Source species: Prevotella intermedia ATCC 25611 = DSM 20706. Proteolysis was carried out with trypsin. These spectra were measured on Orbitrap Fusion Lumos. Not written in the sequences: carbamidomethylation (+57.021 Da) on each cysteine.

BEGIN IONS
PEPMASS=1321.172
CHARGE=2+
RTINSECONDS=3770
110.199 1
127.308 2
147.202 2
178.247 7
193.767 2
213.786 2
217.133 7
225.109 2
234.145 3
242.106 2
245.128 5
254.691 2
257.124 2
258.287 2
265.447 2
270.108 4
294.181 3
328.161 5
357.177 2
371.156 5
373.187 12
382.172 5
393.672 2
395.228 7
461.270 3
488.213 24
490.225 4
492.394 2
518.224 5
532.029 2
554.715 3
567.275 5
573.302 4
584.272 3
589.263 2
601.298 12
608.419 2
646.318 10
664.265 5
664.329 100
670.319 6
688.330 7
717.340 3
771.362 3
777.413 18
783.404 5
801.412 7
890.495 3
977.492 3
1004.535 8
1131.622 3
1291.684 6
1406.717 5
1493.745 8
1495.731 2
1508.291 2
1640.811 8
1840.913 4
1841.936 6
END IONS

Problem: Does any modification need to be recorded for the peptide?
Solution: Yes, the peptide is modified: deamidation on N12.

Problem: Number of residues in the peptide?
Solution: It has 24 residues.

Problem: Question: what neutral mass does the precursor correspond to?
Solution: Computed: 2640.329 Da. Method: (m/z − 1.00728) × 2.

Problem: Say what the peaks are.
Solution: [(294.181, "y2 +FK"), (395.228, "y3 +T"), (567.275, "y5 +GD"), (664.329, "y6 +P"), (777.413, "y7 +I"), (890.495, "y8 +I"), (1004.535, "y9 +N"), (1291.684, "y12 +STV"), (1406.717, "y13 +N(deam)"), (1493.745, "y14 +S"), (1640.811, "y15 +F"), (1840.913, "y17 +SL"), (573.302, "b5"), (688.330, "b6 +D"), (801.412, "b7 +L"), (646.318, "y6-H2O"), (670.319, "b6-H2O"), (783.404, "b7-H2O"), (217.133, "internal PF-CO"), (245.128, "internal PF"), (270.108, "internal PGD"), (357.177, "internal QDL"), (371.156, "internal PGDT"), (373.187, "internal PFQ"), (488.213, "internal PFQD"), (518.224, "internal PGDTF"), (601.298, "internal PFQDL")]

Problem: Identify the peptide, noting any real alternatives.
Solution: {"VTPFQDLSLFSN(deam)STVNIIPGDTFK": "near certain, 98%"}

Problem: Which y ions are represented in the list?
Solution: y2, y3, y5, y6, y7, y8, y9, y12, y13, y14, y15 and y17.